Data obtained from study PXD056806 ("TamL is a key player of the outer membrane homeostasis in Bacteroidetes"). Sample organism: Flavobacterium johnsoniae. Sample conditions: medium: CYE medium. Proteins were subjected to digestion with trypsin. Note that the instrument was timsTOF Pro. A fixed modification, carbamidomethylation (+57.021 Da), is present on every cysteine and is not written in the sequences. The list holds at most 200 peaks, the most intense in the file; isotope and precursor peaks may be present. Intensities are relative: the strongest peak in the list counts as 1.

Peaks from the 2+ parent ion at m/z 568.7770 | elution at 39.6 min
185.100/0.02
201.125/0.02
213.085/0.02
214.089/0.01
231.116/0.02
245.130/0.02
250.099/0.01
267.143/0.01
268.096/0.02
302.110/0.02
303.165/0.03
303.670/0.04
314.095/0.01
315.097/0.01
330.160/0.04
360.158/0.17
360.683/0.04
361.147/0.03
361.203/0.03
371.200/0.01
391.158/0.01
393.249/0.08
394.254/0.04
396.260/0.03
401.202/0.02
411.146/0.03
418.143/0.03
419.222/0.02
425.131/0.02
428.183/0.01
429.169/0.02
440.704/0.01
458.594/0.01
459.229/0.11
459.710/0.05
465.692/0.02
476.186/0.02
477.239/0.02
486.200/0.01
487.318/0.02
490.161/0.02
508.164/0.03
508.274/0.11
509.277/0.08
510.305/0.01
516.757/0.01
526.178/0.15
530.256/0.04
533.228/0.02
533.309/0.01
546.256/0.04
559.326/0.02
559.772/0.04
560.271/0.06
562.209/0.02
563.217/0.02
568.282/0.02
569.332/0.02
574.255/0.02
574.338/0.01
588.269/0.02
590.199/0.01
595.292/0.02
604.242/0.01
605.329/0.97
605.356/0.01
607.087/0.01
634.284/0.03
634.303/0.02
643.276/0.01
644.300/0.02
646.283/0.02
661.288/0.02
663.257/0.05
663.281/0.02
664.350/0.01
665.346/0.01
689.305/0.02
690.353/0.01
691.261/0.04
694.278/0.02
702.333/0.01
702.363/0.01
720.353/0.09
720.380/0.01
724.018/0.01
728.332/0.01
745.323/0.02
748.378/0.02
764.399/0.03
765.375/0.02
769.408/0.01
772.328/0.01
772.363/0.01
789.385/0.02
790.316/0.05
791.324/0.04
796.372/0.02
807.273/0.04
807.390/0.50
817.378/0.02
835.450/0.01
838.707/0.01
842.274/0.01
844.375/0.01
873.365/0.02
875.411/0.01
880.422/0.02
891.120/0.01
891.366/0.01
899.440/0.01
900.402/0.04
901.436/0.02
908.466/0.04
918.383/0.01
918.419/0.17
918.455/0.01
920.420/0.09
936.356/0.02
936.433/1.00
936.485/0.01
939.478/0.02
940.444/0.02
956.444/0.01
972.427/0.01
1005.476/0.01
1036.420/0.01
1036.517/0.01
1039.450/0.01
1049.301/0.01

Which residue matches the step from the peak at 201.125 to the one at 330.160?
The step is 129.035; glutamate (E) has residue mass 129.043 and matches it.

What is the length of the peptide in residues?
Number of residues: 10.

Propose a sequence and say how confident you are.
#1 SLESDPDFVK [99%]

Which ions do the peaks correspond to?
  201.125 b2
  213.085 int(DP)
  303.165 y5++
  330.160 b3
  360.158 int(PDF)
  360.683 y6++
  393.249 y3
  394.254 y3 isotope
  459.710 y8-H2O++
  508.274 y4
  509.277 y4 isotope
  516.757 y9-NH3++
  559.772 precursor-H2O++
  560.271 precursor-NH3++
  605.329 y5
  702.333 y6-H2O
  720.353 y6
  789.385 y7-H2O
  807.390 y7
  873.365 b8-H2O
  891.366 b8
  918.419 y8-H2O
  936.433 y8
  972.427 b9-H2O